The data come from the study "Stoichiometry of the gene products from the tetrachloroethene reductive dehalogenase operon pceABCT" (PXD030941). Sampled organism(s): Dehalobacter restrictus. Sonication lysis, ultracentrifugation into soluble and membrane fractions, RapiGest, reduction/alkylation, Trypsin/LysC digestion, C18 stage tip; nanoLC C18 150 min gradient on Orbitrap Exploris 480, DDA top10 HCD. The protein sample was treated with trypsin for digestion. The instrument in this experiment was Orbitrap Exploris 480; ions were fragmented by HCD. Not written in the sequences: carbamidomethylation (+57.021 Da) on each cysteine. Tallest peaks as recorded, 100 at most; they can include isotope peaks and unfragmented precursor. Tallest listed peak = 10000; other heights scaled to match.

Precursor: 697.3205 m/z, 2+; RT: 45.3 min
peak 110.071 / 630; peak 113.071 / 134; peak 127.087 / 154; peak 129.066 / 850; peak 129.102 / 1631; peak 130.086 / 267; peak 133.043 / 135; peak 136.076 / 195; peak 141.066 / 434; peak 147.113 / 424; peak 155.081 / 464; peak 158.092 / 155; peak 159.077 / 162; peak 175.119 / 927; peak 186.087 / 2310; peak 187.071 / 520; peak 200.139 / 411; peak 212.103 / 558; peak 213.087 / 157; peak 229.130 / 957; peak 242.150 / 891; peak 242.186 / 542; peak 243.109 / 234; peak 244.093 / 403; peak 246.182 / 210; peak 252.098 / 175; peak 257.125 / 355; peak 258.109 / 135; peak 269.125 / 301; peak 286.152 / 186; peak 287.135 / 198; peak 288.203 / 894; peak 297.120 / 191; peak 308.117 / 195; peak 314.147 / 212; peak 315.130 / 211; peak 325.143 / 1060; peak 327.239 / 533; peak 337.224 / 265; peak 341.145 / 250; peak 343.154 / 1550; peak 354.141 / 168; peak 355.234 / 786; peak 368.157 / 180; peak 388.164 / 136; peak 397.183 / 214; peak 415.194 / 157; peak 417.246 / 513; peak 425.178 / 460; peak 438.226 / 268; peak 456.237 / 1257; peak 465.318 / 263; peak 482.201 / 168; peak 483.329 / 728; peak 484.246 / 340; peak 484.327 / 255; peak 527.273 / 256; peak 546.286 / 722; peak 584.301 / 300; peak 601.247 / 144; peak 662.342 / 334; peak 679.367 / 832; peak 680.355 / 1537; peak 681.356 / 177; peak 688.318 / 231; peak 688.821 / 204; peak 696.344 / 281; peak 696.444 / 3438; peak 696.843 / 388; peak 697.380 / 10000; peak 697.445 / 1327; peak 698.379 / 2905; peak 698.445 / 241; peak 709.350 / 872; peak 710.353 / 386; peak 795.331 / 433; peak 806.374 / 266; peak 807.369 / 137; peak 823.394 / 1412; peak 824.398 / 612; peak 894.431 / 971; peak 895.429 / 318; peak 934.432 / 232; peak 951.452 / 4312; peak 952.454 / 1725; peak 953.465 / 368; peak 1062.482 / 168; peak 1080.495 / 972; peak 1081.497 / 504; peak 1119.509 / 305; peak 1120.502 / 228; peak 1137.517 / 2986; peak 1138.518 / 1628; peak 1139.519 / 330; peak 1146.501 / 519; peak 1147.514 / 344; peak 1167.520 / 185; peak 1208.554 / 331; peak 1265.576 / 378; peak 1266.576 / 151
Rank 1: GAGAGEGANYEELR
Confidence in the match: almost certain
Molecular formula: C57H88N18O23 | Mass error: -0.4 ppm | Intensity explained: 43% | Protein: Probable transcriptional regulatory protein GQ588_09005 (GQ588_09005, A0A857DJT9) | Location: 73-86 | Protein's organism: Dehalobacter restrictus | Precursor neutral mass: 1392.626 Da | Order taken from the database: G1-A2
Peaks accounted for:
  129.066 b_2+
  136.076 Imm-Y
  158.092 a_3+
  159.077 internal GE-CO
  175.119 y_1+
  186.087 b_3+
  187.071 internal GE
  229.130 a_4+
  243.109 internal GAN
  244.093 internal GEG
  257.125 b_4+
  258.109 internal AGE
  286.152 a_5+
  288.203 y_2+
  314.147 b_5+
  315.130 internal GAGE
  417.246 y_3+
  425.178 b_6-H2O+
  482.201 b_7-H2O+
  546.286 y_4+
  688.318 prec-H2O++
  688.821 prec-H2O++ isotope
  709.350 y_5+
  710.353 y_5+ isotope
  806.374 y_6-NH3+
  823.394 y_6+
  824.398 y_6+ isotope
  894.431 y_7+
  895.429 y_7+ isotope
  934.432 y_8-NH3+
  951.452 y_8+
  952.454 y_8+ isotope
  953.465 y_8+ 2nd isotope
  1062.482 y_9-H2O+
  1080.495 y_9+
  1081.497 y_9+ isotope
  1119.509 y_10-H2O+
  1137.517 y_10+
  1138.518 y_10+ isotope
  1139.519 y_10+ 2nd isotope
  1208.554 y_11+
  1265.576 y_12+
  1266.576 y_12+ isotope